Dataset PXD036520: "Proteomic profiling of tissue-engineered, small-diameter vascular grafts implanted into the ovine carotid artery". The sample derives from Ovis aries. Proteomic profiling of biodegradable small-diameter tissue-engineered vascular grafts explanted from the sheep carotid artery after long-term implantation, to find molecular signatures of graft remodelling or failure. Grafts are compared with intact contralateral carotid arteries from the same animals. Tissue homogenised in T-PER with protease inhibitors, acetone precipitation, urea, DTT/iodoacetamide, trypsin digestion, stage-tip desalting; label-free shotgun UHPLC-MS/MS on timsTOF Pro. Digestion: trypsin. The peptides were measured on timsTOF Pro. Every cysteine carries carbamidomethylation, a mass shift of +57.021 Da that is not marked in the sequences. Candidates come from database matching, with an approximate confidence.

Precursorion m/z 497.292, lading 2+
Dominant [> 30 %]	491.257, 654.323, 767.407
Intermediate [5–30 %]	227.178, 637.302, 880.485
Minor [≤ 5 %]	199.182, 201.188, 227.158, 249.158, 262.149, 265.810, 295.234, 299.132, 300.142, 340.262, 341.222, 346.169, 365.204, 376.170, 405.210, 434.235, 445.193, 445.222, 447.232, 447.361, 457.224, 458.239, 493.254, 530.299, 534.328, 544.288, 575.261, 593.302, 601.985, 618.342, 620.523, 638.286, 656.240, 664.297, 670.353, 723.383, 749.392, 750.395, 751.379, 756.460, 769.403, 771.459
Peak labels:
262.149  y2
434.235  y4
491.257  y5
654.323  y6
767.407  y7
880.485  y8
227.178  b2
340.262  b3
346.169  y3-NH3
637.302  y6-NH3
749.392  y7-H2O
199.182  a2
Peptide call: LLIYGATSR (almost certain, 99%)
PTMs: none; Chemical formula: C45H76N12O13; Theoretical neutral mass: 992.5655 Da; Explained intensity: 80%; Bonds covered: 6 of 8; Neutral mass: 992.569 Da